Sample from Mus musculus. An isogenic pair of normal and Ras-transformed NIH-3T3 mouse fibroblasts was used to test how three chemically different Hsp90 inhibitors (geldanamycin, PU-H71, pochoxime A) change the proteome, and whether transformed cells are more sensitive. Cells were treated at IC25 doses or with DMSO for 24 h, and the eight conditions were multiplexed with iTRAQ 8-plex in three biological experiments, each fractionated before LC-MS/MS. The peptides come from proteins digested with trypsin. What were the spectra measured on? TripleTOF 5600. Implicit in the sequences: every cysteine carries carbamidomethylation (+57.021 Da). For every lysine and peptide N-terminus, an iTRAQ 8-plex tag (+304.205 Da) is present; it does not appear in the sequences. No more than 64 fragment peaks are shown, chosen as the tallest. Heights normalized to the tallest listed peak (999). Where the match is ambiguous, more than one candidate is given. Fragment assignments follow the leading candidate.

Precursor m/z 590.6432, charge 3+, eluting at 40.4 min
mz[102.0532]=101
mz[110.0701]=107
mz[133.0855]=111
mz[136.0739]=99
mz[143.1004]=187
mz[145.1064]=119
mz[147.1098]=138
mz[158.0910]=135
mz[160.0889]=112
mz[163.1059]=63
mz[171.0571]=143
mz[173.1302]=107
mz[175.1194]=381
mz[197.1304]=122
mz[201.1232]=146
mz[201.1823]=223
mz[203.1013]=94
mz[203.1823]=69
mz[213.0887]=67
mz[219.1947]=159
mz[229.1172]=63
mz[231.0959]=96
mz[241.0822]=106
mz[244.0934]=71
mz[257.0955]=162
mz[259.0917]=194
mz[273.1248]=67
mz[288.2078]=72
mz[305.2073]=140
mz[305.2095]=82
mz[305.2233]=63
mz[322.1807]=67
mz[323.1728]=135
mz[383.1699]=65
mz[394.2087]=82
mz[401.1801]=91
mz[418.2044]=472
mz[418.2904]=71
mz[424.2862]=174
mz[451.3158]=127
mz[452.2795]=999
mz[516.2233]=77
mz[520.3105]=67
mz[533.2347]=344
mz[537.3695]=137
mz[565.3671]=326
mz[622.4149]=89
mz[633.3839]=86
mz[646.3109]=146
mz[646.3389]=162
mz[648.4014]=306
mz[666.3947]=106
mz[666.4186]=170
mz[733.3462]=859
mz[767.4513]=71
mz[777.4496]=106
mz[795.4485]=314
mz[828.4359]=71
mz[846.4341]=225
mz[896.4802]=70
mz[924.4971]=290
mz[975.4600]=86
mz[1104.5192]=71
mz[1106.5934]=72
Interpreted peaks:
y_1-NH3 158.0910
int LS-CO 173.1302
y_1 175.1194
int LS 201.1232
int TE-CO 203.1013
int TE-H2O 213.0887
int LD 229.1172
int TE 231.0959
int EE-H2O 241.0822
int DQ 244.0934
int EE 259.0917
y_2-NH3 273.1248
y_3-NH3 401.1801
y_3 418.2044
a_1 424.2862
b_1 452.2795
y_4 533.2347
a_2 537.3695
b_2 565.3671
y_5 646.3109
b_3-H2O 648.4014
b_3 666.4186
y_6 733.3462
b_4-H2O 777.4496
b_4 795.4485
y_7-H2O 828.4359
y_7 846.4341
b_5 924.4971
y_8 975.4600
y_9 1104.5192
b_7-H2O 1106.5934
What it could be:
  FLTEELSLDQDR	99%
Mods: only the fixed ones | Elemental formula: C70[13C]7H124N19[15N]O27 | Precursor error: -4.1 ppm | Bonds covered: 10 of 11 | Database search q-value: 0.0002 | Observed mass: 1768.908 Da | Order not shown by the fragments: Q10-D11